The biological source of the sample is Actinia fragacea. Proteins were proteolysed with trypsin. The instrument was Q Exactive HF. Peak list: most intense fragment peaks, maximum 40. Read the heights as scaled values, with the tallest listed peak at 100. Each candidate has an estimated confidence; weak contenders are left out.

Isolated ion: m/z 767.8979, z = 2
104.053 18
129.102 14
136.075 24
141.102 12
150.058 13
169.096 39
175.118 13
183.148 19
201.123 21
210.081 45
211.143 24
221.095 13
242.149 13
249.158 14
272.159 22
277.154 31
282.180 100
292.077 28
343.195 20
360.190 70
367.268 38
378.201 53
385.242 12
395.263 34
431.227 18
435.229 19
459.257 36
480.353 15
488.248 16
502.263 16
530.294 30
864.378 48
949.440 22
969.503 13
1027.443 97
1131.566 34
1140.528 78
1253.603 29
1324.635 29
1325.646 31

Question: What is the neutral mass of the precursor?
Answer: That works out to 1533.781 Da: (m/z − 1.00728) × 2.

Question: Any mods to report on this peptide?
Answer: No modification to report.

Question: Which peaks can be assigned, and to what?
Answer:
m/z 175.118: y1 +R
m/z 435.229: y3 +PY
m/z 864.378: y7
m/z 1027.443: y8 +Y
m/z 1140.528: y9 +I
m/z 1253.603: y10 +I
m/z 1324.635: y11 +A
m/z 211.143: b2 +LP
m/z 282.180: b3 +A
m/z 395.263: b4 +I
m/z 183.148: a2
m/z 367.268: a4
m/z 141.102: int. PA-CO
m/z 169.096: int. PA
m/z 249.158: int. IY-CO
m/z 277.154: int. IY
m/z 136.075: imm Y
m/z 1325.646: y11 13C

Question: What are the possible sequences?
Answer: LPAIIYGNEEPYR (confidence 0.99)

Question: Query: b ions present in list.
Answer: b2, b3 and b4.